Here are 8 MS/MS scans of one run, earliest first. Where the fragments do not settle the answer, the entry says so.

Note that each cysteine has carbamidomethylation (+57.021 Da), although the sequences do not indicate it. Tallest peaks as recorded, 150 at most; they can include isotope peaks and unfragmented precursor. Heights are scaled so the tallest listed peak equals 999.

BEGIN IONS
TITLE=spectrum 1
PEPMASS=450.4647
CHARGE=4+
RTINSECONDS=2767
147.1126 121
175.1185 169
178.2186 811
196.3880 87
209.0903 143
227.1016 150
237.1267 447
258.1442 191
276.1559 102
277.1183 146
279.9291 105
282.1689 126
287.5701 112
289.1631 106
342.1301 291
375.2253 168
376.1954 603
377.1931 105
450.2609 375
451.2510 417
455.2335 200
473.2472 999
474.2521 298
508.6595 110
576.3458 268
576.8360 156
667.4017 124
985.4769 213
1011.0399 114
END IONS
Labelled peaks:
175.1185: y1
289.1631: y2
376.1954: y3
473.2472: y4
237.1267: y4²⁺
985.4769: b7
455.2335: y4-H2O
209.0903: int(EP-H2O)
227.1016: int(EP)
277.1183: int(FE)
342.1301: int(PED)
474.2521: y4 isotope
Candidates: {"HSK[+114.0429]LFEEPEDPSNR": "highly likely"}
Formula: C76H115N23O28 | Share of listed intensity explained: 52%

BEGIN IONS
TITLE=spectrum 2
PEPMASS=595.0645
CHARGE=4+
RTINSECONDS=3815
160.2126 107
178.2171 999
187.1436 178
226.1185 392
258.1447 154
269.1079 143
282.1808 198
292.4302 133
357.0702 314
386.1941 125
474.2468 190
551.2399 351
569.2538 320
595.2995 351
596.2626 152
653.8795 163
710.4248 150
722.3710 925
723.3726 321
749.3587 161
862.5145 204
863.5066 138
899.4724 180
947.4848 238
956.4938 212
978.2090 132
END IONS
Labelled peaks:
722.3710: y6
947.4848: y8
474.2468: y8²⁺
269.1079: b2
569.2538: b5
258.1447: y2-H2O
551.2399: b5-H2O
282.1808: int(PAL)
723.3726: y6 isotope
Candidates: {"HMNSVPQK[+114.0429]PALIPQPTFTEK": "about even"}

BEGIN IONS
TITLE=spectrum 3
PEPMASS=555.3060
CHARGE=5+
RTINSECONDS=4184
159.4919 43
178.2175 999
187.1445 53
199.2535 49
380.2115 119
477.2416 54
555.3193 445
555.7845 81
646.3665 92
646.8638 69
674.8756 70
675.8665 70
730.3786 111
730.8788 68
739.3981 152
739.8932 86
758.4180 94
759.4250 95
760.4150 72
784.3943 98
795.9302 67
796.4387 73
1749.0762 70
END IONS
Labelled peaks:
646.3665: y12²⁺
674.8756: y13²⁺
739.3981: y14²⁺
795.9302: y15²⁺
784.3943: b7
730.3786: y14-H2O²⁺
477.2416: b9-NH3²⁺
646.8638: y12²⁺ isotope
730.8788: y14-H2O²⁺ isotope
739.8932: y14²⁺ isotope
796.4387: y15²⁺ isotope
Candidates: {"NSDRTPLVSVLLEGPPHSGK[+114.0429]TALAAK": "about even", "NSDRTPLVSVLLEGPPHSGKTALAAK[+114.0429]": "less likely"}

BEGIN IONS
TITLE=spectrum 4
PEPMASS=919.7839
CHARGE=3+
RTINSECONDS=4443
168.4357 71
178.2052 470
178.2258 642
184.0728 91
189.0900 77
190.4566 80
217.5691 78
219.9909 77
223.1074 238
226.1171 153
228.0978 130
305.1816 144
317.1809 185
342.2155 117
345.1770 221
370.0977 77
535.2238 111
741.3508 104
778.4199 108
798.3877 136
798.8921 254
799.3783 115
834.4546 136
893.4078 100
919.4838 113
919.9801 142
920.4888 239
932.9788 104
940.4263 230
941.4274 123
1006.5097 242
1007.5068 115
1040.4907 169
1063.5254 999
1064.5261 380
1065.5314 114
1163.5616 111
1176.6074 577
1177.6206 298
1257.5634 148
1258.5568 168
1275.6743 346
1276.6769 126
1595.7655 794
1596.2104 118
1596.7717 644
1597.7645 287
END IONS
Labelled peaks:
535.2238: y4
940.4263: y6
1257.5634: y9
1595.7655: y12
798.3877: y12²⁺
932.9788: y15²⁺
1063.5254: y17²⁺
189.0900: b2
345.1770: b4
893.4078: b9
741.3508: y11-NH3²⁺
228.0978: b3-H2O
317.1809: a4
798.8921: y12²⁺ isotope
941.4274: y6 isotope
1258.5568: y9 isotope
1596.7717: y12 isotope
1597.7645: y12 2nd isotope
Candidates: {"TSGVVTSCTGVLPQLSMVK[+114.0429]YNCNK": "about even", "TSGVVTSCTGVLPQLSMVKYNCNK[+114.0429]": "less likely"}

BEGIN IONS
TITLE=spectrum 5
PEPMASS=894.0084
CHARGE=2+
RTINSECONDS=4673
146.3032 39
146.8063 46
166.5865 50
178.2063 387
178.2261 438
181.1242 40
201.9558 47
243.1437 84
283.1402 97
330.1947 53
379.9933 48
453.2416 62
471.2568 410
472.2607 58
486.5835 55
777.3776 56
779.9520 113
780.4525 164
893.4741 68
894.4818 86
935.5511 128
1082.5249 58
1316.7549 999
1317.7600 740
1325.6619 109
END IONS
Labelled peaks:
935.5511: y9
1316.7549: y13
779.9520: y14²⁺
471.2568: b3
453.2416: b3-H2O
283.1402: int(PAN)
472.2607: b3 isotope
780.4525: y14²⁺ isotope
1317.7600: y13 isotope
Candidates: {"DIK[+114.0429]PANVFITATGVVK": "about even"}

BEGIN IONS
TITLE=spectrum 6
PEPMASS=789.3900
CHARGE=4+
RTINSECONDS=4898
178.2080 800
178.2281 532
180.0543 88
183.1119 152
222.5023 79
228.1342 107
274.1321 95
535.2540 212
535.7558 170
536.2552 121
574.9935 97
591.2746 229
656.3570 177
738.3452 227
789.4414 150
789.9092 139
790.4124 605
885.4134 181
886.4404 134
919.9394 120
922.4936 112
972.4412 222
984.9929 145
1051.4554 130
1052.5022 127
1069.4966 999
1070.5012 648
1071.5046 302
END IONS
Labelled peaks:
591.2746: y5
738.3452: y6
885.4134: y7
972.4412: y8
1069.4966: y9
535.2540: y9²⁺
656.3570: b11²⁺
984.9929: b17-H2O²⁺
535.7558: y9²⁺ isotope
536.2552: y9²⁺ 2nd isotope
1070.5012: y9 isotope
1071.5046: y9 2nd isotope
Candidates: {"ETAENSLK[+114.0429]KPVTDCVISVPSFFTDAER": "less likely", "ETAENSLKK[+114.0429]PVTDCVISVPSFFTDAER": "less likely"}

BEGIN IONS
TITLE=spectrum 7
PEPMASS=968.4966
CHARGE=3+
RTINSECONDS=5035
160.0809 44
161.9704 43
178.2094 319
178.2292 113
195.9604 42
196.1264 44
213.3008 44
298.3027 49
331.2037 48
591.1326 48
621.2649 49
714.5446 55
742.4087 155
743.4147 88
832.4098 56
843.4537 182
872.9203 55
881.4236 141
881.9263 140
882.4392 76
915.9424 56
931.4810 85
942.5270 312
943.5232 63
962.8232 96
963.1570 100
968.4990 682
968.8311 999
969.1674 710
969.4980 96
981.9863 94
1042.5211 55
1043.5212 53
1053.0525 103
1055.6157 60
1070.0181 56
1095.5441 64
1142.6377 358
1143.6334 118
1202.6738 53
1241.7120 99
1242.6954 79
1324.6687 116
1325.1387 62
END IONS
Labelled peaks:
742.4087: y6
843.4537: y7
942.5270: y8
1055.6157: y9
1142.6377: y10
1241.7120: y11
931.4810: y16²⁺
1042.5211: b7
881.4236: b13²⁺
872.9203: b13-NH3²⁺
915.9424: b14-H2O²⁺
962.8232: prec-NH3³⁺
968.4990: prec³⁺
743.4147: y6 isotope
881.9263: b13²⁺ isotope
943.5232: y8 isotope
963.1570: prec-NH3³⁺ isotope
968.8311: prec³⁺ isotope
969.1674: prec³⁺ 2nd isotope
969.4980: prec³⁺ 3rd isotope
1043.5212: b7 isotope
1143.6334: y10 isotope
Candidates: {"KQDEWIK[+114.0429]FDDDKVSIVTPEDILR": "about even", "K[+114.0429]QDEWIKFDDDKVSIVTPEDILR": "less likely"}

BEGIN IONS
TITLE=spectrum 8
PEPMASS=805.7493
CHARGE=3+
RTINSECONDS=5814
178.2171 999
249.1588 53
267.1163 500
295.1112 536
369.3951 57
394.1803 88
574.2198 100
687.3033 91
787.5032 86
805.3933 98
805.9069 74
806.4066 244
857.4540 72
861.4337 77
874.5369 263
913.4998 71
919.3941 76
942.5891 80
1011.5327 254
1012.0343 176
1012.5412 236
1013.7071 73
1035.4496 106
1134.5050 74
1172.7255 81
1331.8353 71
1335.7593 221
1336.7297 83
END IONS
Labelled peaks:
787.5032: y6
874.5369: y7
1335.7593: y11
1011.5327: y17²⁺
295.1112: b2
394.1803: b3
267.1163: a2
574.2198: int(PMTED)
687.3033: int(PMTEDI)
1012.0343: y17²⁺ isotope
1012.5412: y17²⁺ 2nd isotope
Candidates: {"MYVPMTEDIYNAISAKTLK[+114.0429]L": "about even", "MYVPMTEDIYNAISAK[+114.0429]TLKL": "about even"}

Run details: The sample was prepared from Homo sapiens. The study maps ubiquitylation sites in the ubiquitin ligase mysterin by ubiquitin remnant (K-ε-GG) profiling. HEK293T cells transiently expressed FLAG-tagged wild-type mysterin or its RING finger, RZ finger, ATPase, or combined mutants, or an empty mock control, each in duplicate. Sample details: strain: HEK293T; material: cells; genotype: mysterin RING finger mutant (H4014N) overexpression; extract: K-ε-GG ubiquitin remnant peptide enrichment. Protease for the digest: trypsin. The instrument was Orbitrap Fusion Lumos, and the fragmentation method was HCD.